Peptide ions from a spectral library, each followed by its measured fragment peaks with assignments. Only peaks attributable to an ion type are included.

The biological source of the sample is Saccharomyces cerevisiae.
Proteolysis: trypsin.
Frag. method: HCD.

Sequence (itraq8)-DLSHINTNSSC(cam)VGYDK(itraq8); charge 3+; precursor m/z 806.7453
197.1028 = 3.6 = int. SH-CO
216.0977 = 5.2 = int. NT
225.0983 = 4.2 = int. SH
228.1341 = 4.6 = int. IN
305.2142 = 10.3 = cleaved tag
338.1810 = 4.7 = int. LSH
370.2061 = 22.4 = b(4)-H2O(2+)
379.2115 = 48.0 = b(4)(2+)
420.2410 = 47.8 = b(1)
435.7532 = 14.2 = b(5)(2+)
451.3197 = 31.4 = y(1)
483.7697 = 3.6 = b(6)-H2O(2+)
492.7746 = 26.0 = b(6)(2+)
505.3296 = 6.6 = a(2)
533.3251 = 38.4 = b(2)
534.2934 = 18.3 = b(7)-H2O(2+)
566.3472 = 20.5 = y(2)
592.3630 = 9.4 = a(3)
600.3211 = 6.3 = b(8)(2+)
602.3468 = 28.4 = b(3)-H2O
620.3570 = 100.0 = b(3)
729.4183 = 27.5 = a(4)
739.4050 = 11.9 = b(4)-H2O
757.4160 = 45.0 = b(4)
786.4311 = 36.5 = y(4)
842.5046 = 4.7 = a(5)
870.4987 = 8.3 = b(5)
885.4993 = 10.9 = y(5)
1132.5588 = 3.6 = y(7)
How sure: confident

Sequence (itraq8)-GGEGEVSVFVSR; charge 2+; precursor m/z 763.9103
175.1189 = 100.0 = y(1)
245.1242 = 34.7 = y(2)-NH3
262.1507 = 20.2 = y(2)
305.2144 = 51.7 = cleaved tag
334.1766 = 25.4 = int. SVF
508.2874 = 36.4 = y(4)
548.3007 = 23.8 = b(3)
605.3223 = 31.5 = b(4)
694.3882 = 28.7 = y(6)
734.3643 = 93.2 = b(5)
793.4568 = 86.1 = y(7)
833.4336 = 17.6 = b(6)
902.4537 = 57.3 = b(7)-H2O
920.4637 = 42.4 = b(7)
979.5197 = 87.4 = y(9)
How sure: confident